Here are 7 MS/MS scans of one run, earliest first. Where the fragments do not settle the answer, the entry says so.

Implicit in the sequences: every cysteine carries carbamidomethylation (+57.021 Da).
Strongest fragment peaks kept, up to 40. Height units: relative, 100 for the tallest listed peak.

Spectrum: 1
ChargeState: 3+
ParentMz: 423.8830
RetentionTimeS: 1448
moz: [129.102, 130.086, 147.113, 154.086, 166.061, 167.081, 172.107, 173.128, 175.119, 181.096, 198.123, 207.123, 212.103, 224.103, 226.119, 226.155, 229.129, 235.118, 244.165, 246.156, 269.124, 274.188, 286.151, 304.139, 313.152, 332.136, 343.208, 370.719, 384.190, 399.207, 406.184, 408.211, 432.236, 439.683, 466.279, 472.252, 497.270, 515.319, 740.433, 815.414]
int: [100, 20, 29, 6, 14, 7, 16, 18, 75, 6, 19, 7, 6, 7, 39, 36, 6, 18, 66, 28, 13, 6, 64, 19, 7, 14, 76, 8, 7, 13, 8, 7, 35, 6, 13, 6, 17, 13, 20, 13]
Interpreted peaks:
- 147.113: y1 +K
- 244.165: y2 +P
- 515.319: y5 +SAL
- 740.433: y7 +PQ
- 370.719: y7++
- 129.102: y1-H2O
- 130.086: y1-NH3
- 226.155: y2-H2O
- 198.123: b2-H3PO4
- 432.236: b4-H3PO4
- 815.414: b8-H3PO4
- 408.211: b8-H3PO4++
- 313.152: internal-PQS
- 384.190: internal-PQSA
- 497.270: internal-PQSAL
ID: KS[Phospho]PHPQSALPK
Confidence: 0.98
Other contenders: none close
Monoisotopic mass: 1268.6278 Da | Cleavages seen: 4 of 10 | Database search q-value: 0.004

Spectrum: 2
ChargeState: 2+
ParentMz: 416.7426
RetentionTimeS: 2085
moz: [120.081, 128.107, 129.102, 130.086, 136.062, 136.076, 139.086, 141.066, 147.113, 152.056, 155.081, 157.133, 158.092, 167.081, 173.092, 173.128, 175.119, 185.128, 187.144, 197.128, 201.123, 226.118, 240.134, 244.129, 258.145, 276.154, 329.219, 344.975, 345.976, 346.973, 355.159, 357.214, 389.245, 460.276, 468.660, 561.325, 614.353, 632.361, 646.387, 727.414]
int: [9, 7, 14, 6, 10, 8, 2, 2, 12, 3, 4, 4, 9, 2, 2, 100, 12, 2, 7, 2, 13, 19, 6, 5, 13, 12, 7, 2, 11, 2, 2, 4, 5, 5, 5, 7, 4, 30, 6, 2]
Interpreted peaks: -
ID: no reliable match

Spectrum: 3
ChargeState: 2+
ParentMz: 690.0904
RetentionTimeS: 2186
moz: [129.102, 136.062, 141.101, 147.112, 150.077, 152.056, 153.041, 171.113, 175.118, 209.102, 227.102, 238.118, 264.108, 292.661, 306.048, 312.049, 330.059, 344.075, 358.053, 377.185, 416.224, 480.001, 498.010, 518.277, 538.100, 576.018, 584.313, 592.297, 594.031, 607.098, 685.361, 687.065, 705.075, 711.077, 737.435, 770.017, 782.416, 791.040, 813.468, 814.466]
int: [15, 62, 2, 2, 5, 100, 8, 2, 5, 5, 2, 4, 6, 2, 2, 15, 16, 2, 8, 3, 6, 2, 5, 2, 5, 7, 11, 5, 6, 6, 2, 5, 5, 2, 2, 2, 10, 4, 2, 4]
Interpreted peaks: -
ID: no confident match

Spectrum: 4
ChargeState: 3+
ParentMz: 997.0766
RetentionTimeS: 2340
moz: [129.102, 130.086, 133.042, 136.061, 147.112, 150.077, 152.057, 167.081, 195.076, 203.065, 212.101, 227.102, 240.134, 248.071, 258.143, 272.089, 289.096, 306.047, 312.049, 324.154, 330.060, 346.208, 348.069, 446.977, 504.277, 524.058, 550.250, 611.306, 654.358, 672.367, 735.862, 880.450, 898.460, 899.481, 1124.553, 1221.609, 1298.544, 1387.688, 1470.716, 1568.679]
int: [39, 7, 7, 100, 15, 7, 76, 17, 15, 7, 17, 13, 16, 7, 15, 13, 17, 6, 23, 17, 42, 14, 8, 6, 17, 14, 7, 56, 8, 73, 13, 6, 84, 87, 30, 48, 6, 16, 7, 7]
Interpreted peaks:
- 147.112: y1 +K
- 346.208: y3 +AQ
- 504.277: y5 +GT
- 672.367: y7 +PA
- 898.460: y9 +PE
- 1124.553: y11 +PE
- 1221.609: y12 +P
- 611.306: y12++
- 203.065: b2 +DS
- 129.102: y1-H2O
- 130.086: y1-NH3
- 258.143: y2-NH3
- 654.358: y7-H2O
- 880.450: y9-H2O
- 1387.688: y14-H3PO4
- 272.089: b3-H2O
- 227.102: internal-PE
- 248.071: internal-SC
- 289.096: internal-CQ
- 324.154: internal-PPE
- 550.250: internal-PPEPE
- 133.042: imm C(cam)
ID: DSSCQTSNSVEKT[Phospho]PS[Phospho]PPEPEPAGTAQK
Confidence: 0.20
Other contenders: DSS[Phospho]CQTSNSVEKTPS[Phospho]PPEPEPAGTAQK (confidence 0.10); DSSCQTS[Phospho]NSVEKTPS[Phospho]PPEPEPAGTAQK (confidence 0.10); DSSCQTSNS[Phospho]VEKTPS[Phospho]PPEPEPAGTAQK (confidence 0.05)
The fragments leave the site open.

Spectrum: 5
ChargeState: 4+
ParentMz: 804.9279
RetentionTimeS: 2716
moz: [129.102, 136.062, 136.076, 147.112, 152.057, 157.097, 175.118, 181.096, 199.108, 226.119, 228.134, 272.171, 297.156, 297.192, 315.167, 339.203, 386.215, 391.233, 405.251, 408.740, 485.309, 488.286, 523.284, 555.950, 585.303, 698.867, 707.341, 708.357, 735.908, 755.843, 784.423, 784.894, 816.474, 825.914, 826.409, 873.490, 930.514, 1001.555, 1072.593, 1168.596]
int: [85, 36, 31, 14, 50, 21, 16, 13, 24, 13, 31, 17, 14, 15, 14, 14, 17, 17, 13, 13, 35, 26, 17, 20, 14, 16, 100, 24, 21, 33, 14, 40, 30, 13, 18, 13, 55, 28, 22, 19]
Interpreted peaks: -
ID: unknown

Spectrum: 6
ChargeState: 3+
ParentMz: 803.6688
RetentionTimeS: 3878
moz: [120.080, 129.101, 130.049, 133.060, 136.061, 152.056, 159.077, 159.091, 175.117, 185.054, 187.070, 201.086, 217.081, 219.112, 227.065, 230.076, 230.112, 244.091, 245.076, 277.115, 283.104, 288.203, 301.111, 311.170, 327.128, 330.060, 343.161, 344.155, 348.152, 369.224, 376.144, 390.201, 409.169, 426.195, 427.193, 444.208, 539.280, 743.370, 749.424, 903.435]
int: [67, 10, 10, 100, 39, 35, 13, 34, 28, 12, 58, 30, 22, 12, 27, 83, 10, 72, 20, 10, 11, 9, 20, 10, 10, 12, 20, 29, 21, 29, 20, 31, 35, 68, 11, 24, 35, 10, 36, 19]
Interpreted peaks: -
ID: unassigned

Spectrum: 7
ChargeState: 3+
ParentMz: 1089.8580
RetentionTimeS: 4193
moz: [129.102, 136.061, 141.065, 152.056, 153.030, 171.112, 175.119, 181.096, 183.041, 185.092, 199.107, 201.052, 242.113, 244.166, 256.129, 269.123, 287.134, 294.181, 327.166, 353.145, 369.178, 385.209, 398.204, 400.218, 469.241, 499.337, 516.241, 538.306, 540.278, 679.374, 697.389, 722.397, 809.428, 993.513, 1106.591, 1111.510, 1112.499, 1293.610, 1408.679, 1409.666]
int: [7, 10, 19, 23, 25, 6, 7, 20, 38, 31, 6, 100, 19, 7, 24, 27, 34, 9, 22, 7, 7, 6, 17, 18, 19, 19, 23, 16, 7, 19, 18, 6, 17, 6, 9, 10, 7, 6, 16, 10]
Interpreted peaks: -
ID: not identified

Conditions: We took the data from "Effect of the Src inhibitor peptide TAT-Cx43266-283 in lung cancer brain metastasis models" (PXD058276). The specimen is from Mus musculus. The study tests whether the Src inhibitor peptide TAT-Cx43266-283 acts against lung cancer brain metastasis, using cancer stem cells from the murine LLC lung cancer line in vitro and as intracranial implants in immunocompetent mice. Phosphoproteomics of cells or brain tumour tissue was used to find signalling pathways changed by the peptide. Experimental condition: extract: phosphopeptides (titanium dioxide enrichment). Digestion enzyme: trypsin. Acquired on Q Exactive.